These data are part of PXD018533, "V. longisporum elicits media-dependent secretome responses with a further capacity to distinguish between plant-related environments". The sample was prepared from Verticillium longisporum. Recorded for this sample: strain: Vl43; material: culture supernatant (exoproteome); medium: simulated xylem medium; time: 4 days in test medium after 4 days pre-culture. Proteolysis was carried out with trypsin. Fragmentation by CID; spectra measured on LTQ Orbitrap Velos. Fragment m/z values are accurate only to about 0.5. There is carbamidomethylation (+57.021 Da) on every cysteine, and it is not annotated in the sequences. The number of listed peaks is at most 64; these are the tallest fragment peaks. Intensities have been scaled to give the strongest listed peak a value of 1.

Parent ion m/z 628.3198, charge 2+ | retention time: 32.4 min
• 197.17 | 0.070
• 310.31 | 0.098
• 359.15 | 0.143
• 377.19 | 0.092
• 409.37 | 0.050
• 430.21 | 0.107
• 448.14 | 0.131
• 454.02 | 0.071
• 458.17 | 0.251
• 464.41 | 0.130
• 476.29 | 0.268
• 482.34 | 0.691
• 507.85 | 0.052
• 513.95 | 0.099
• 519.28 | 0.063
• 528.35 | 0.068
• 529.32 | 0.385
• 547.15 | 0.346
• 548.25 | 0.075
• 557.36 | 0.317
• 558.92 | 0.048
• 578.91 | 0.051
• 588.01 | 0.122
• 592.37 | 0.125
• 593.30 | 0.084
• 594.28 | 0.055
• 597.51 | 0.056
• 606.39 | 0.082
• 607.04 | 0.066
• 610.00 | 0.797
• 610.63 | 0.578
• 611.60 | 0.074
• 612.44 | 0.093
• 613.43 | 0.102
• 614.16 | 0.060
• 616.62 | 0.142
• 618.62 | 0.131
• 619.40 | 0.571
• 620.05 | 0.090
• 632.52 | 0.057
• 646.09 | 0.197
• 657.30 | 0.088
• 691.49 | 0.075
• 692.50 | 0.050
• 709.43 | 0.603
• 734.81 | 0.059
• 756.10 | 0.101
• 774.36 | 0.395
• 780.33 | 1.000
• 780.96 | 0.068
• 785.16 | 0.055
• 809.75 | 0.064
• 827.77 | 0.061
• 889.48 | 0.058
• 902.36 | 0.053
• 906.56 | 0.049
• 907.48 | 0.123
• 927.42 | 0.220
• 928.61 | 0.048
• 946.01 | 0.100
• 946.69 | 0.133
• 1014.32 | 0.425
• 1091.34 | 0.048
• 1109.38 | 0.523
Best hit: AAVSFAVQN(deam)GYK
Estimated confidence: confident
Could also be: none close
Modifications: deamidation on N9; Chemical formula: C57H86N14O18; Calculated monoisotopic mass: 1254.6245 Da; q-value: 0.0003; Order taken from the database: none
Labelled peaks:
- 310.31: y2+
- 482.34: y4+
- 610.00: y5+
- 709.43: y6+
- 780.33: y7+
- 927.42: y8+
- 464.41: y8++
- 1014.32: y9+
- 507.85: y9++
- 557.36: y10++
- 476.29: b5+
- 547.15: b6+
- 646.09: b7+
- 774.36: b8+
- 889.48: b9+
- 1109.38: b11+
- 458.17: b5-H2O+
- 529.32: b6-H2O+
- 1091.34: b11-H2O+
- 448.14: a5+
- 519.28: a6+
- 619.40: prec-H2O++
- 548.25: b6+ isotope
- 928.61: y8+ isotope